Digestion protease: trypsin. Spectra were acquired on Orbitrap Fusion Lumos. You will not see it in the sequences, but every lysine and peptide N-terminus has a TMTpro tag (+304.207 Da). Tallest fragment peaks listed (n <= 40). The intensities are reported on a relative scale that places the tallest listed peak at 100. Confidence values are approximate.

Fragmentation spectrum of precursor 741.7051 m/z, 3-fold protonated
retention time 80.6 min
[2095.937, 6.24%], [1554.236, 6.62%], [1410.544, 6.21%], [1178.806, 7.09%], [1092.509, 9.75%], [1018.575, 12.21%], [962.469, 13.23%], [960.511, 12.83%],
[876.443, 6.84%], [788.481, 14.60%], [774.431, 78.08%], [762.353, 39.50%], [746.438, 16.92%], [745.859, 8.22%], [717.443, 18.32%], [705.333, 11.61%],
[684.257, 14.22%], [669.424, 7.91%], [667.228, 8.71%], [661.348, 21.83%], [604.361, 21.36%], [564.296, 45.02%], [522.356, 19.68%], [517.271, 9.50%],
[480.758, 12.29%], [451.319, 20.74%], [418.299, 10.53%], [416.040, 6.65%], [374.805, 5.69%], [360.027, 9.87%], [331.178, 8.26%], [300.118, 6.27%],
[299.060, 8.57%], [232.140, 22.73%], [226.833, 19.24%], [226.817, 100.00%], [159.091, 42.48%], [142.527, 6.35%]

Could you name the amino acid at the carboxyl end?
Arginine, symbol R.

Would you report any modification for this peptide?
No, none.

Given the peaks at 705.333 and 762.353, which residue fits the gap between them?
The distance between the peaks is 57.020, which fits the residue mass of glycine (G), 57.021.

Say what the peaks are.
232.140 → y2
517.271 → y5
705.333 → y7
762.353 → y8
962.469 → y10
564.296 → b3
661.348 → b4
774.431 → b5
960.511 → b6
746.438 → a5
159.091 → immonium W

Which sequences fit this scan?
SGDPIWATESIGGMGLDGR - very high

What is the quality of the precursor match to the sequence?
The calculated value is m/z 741.7060, and the resulting error is -1.2 ppm.

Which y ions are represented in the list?
y2, y5, y7, y8 and y10.

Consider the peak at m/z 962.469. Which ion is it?
m/z 962.469 is y10: the last 10 residues (SIGGMGLDGR), charge 1+.

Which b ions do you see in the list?
b3, b4, b5 and b6.